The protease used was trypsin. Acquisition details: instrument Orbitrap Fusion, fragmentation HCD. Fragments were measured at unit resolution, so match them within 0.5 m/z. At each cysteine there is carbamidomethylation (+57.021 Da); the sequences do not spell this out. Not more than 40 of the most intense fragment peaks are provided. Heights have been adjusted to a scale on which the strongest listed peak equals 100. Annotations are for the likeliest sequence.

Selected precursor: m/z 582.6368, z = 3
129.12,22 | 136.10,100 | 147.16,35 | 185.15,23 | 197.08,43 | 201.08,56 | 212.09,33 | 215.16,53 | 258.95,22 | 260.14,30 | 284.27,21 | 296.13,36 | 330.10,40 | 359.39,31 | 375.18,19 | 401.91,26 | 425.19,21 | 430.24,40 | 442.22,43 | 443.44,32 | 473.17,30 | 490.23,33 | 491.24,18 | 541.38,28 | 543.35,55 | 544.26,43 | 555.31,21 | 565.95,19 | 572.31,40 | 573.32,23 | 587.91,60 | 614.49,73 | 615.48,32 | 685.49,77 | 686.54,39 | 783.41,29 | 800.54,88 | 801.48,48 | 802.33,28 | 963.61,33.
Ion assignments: 147.16 y1, 260.14 y2, 359.39 y3, 430.24 y4, 543.35 y5, 614.49 y6, 685.49 y7, 963.61 y9, 587.91 y11 2+, 572.31 b5, 783.41 b7, 129.12 y1-H2O, 425.19 b4-H2O, 555.31 b5-NH3, 215.16 a2, 800.54 y8 or b15 2+, 136.10 immonium Y, 615.48 y6 iso1, 686.54 y7 iso1
Proposed sequence: EIAEEPNYDAALAVLK, confident, 99%
Chemical formula: C78H124N18O27; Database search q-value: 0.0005; Observed mass: 1744.889 Da; Cleavage: one end was not made by the enzyme